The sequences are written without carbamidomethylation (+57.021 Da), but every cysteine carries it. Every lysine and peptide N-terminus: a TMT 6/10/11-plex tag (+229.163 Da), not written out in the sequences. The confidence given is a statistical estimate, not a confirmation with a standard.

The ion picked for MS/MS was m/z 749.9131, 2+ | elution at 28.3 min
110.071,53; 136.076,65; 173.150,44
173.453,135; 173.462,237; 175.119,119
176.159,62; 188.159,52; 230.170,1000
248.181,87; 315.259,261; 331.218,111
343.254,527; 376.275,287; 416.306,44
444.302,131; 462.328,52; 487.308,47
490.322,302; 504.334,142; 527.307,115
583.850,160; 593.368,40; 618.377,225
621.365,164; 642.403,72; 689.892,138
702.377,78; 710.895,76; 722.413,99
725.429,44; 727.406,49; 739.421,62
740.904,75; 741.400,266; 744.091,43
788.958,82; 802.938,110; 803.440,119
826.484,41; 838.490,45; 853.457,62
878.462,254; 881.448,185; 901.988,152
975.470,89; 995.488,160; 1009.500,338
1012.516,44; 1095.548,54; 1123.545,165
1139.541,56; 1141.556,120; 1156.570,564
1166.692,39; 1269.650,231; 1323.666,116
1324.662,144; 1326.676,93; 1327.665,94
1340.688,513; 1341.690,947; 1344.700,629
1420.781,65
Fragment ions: 376.275 is y1; 504.334 is y2; 618.377 is y3; 878.462 is y5; 1009.500 is y6; 1156.570 is y7; 343.254 is b1; 490.322 is b2; 621.365 is b3; 881.448 is b5; 995.488 is b6; 1123.545 is b7; 487.308 is y2-NH3; 1139.541 is y7-NH3; 315.259 is a1; 462.328 is a2; 593.368 is a3; 1095.548 is a7; 740.904 is prec-H2O++; 741.400 is prec-NH3++; 230.170 is tag ion
Sequences that fit: {"LFMEMNQK": "99%"}
Modified residues: only the fixed ones
Mass error: +1.8 ppm
Share of listed intensity explained: 47%
Observed mass: 1497.812 Da
Residues the ladder does not order: E4-M5

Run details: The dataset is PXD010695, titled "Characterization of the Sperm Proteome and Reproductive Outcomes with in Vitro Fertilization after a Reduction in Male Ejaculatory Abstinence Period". Sampled organism(s): Homo sapiens. For digestion, trypsin was used. Acquired on Orbitrap Fusion with HCD.